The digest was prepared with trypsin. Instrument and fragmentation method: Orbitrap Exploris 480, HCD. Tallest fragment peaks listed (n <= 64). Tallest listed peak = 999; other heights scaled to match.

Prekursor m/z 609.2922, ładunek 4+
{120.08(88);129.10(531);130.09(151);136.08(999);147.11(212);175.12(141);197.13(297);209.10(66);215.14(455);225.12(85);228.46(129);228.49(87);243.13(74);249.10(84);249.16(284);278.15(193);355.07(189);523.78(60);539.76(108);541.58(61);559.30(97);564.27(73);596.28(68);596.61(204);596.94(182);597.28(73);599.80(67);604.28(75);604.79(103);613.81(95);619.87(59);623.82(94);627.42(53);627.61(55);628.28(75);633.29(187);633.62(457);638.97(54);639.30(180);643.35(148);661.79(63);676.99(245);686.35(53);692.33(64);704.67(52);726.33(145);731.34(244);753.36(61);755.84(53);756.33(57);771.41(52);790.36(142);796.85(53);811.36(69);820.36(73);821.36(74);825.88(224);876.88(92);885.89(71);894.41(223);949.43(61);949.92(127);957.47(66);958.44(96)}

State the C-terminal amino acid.
Residue: lysine (K).

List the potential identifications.
ELYIQHAKEDETRYHNEMK 99%

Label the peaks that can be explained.
136.08	imm. Y
129.10	y1-H2O
215.14	a2
676.99	y16^3
731.34	y17^3
825.88	y13^2
894.41	y14^2
147.11	y1
596.61	y14^3
278.15	y2
639.30	y15^3
130.09	y1-NH3
790.36	y12^2
949.92	y15-NH3^2
539.76	y8^2
604.79	p-H2O^4
958.44	y15^2
225.12	b2-H2O
604.28	y9^2
821.36	y6
243.13	b2
885.89	y14-NH3^2
209.10	int(HA)
661.79	y10^2
949.43	y15-H2O^2

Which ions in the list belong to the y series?
y1, y2, y6, y8, y9, y10, y12, y13, y14, y15, y16 and y17.